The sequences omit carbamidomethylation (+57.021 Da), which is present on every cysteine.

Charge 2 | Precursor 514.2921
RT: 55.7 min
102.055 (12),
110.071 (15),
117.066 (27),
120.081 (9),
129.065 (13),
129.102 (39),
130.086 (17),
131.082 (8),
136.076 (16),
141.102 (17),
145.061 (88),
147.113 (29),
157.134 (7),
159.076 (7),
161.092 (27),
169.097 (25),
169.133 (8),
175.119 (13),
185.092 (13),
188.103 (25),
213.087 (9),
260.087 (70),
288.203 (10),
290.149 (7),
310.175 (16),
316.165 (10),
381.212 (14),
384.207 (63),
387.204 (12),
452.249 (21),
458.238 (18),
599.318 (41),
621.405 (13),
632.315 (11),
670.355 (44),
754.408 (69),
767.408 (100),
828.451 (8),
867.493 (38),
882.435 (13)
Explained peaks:
ion	m/z
y2 +AA	161.092
b8	754.408
b9 +L	867.493
b3-NH3	310.175
Candidate peptides:
1. KPTVAAADLAA | 0.60
Measured neutral mass: 1026.570 Da

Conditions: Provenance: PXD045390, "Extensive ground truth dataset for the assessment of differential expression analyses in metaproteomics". Digestion was done with trypsin. MS instrument: Orbitrap Exploris 480 | fragmentation: HCD.